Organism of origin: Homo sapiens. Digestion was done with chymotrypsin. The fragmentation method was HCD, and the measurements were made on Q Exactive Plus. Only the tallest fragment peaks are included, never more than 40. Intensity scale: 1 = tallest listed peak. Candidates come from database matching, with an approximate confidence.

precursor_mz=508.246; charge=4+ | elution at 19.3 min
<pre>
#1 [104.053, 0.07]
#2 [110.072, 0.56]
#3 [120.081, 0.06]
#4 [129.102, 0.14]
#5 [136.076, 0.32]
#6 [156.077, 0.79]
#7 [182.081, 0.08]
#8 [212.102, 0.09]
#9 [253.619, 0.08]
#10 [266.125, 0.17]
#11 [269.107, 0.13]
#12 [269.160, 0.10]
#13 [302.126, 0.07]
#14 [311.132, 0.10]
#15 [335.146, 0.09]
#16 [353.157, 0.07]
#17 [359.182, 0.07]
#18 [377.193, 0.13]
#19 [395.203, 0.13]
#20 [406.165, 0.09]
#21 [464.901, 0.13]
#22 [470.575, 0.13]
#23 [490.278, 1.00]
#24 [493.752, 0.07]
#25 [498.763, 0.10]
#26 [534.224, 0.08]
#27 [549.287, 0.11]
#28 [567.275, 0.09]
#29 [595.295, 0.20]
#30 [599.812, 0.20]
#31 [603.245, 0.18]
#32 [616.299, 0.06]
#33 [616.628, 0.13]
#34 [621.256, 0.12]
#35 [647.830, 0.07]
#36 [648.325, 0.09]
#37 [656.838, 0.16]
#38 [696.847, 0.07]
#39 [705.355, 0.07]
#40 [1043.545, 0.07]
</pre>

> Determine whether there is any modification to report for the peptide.
No modification to report.

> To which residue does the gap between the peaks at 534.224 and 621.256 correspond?
The residue mass of serine (S) is 87.032, which matches the gap of 87.032.

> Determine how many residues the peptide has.
Residue count: 19.

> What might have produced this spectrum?
MHHGASPNTTNVRGETALH
ID confidence: almost certain, 99%

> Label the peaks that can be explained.
104.053,immonium M
110.072,immonium H
156.077,y1
212.102,int. PN
266.125,int. HGA
269.107,b2
269.160,y2
302.126,b6-H2O 2+
311.132,b6 2+
353.157,int. HGAS
406.165,b3
470.575,y13 3+
498.763,y9 2+
534.224,b5
549.287,y10 2+
599.812,y11 2+
603.245,b6-H2O
621.256,b6
647.830,y12-H2O 2+
648.325,y12-NH3 2+
656.838,y12 2+
696.847,y13-NH3 2+
705.355,y13 2+

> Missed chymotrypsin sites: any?
1 missed, following L18.

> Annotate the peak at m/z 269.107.
mz=269.107; ion=b2; description=the first 2 residues (MH), charge 1+